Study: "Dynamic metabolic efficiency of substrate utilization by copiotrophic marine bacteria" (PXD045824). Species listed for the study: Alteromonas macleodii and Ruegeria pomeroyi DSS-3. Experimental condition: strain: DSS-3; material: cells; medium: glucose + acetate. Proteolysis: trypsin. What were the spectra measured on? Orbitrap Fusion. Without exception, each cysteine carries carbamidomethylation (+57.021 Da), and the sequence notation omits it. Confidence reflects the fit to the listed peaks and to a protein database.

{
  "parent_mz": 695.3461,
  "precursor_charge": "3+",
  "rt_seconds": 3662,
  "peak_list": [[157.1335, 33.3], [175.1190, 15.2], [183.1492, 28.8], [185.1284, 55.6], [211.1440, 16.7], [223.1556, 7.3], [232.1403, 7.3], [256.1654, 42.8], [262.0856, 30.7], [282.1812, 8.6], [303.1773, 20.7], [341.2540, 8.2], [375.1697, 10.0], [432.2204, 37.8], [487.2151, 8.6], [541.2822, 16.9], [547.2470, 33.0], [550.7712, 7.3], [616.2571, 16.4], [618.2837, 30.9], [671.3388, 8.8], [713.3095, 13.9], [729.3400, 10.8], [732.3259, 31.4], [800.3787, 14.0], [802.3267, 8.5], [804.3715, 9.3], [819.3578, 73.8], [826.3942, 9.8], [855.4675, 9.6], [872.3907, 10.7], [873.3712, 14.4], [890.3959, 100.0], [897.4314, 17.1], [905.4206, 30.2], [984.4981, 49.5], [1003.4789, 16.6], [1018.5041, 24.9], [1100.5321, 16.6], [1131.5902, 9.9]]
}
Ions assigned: 175.1190: y1+; 232.1403: y2+; 303.1773: y3+; 432.2204: y4+; 547.2470: y5+; 618.2837: y6+; 732.3259: y7+; 819.3578: y8+; 890.3959: y9+; 1003.4789: y10+; 1100.5321: y11+; 550.7712: y11++; 185.1284: b2+; 256.1654: b3+; 984.4981: b10+; 541.2822: b11++; 802.3267: y8-NH3+; 872.3907: y9-H2O+; 873.3712: y9-NH3+; 157.1335: a2+; 183.1492: int PI-CO; 211.1440: int PI; 282.1812: int PIA
Shortlist:
- LAALGKGEDEPIASNADEAGR (confidence 0.99)
Chemical formula: C86H142N26O34 | Cleavages seen: 13 of 20 | Protein match: OmpA family protein (SPO1462, Q5LTF2) | Location: 384-404 | Taxon: Ruegeria pomeroyi | Order not shown by the fragments: L1-A2, L4-E10